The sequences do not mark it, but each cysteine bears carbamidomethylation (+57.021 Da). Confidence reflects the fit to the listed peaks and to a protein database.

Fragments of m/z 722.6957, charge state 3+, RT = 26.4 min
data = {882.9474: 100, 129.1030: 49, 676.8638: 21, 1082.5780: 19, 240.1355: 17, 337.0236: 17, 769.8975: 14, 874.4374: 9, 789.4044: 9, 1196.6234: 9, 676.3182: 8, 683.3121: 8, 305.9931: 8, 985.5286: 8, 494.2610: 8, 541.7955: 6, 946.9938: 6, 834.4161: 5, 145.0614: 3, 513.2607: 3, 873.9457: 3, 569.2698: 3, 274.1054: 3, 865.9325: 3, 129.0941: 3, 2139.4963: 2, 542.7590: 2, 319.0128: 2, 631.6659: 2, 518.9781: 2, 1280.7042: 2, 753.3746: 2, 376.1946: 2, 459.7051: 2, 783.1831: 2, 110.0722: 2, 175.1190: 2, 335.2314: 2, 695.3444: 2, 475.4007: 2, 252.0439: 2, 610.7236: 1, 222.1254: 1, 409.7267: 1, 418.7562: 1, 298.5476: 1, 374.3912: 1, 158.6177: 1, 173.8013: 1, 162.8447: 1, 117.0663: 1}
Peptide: SGEKPEADRNPPVLYHNSR - 99%
Mods: none
Formula: C92H144N30O31
Calculated mass: 2165.0614 Da
Error: +1.8 ppm
Backbone bonds with an ion: 14 of 18
Source protein: Nonsense-mediated mRNA decay factor SMG8 (SMG8, Q8ND04)
Organism: Homo sapiens
Precursor neutral mass: 2165.065 Da
Order not shown by the fragments: S1-G2, A7-D8, P12-V13, N17-S18
Peak assignments: y1 (175.1190), y3 (376.1946), y4 (513.2607), y5 (676.3182), y6 (789.4044), y8 (985.5286), y9 (1082.5780), y9^2 (541.7955), y10 (1196.6234), y11^2 (676.8638), y13^2 (769.8975), y14^2 (834.4161), y15^2 (882.9474), y16^2 (946.9938), y16^3 (631.6659), b2 (145.0614), b3 (274.1054), b10^2 (542.7590), y15-H2O^2 (873.9457), y15-NH3^2 (874.4374), a2 (117.0663), int. PEADR (569.2698), int. PEADRN (683.3121), imm(H) (110.0722)

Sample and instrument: The biological material was derived from Homo sapiens. For digestion, trypsin was used. Fragmentation: HCD.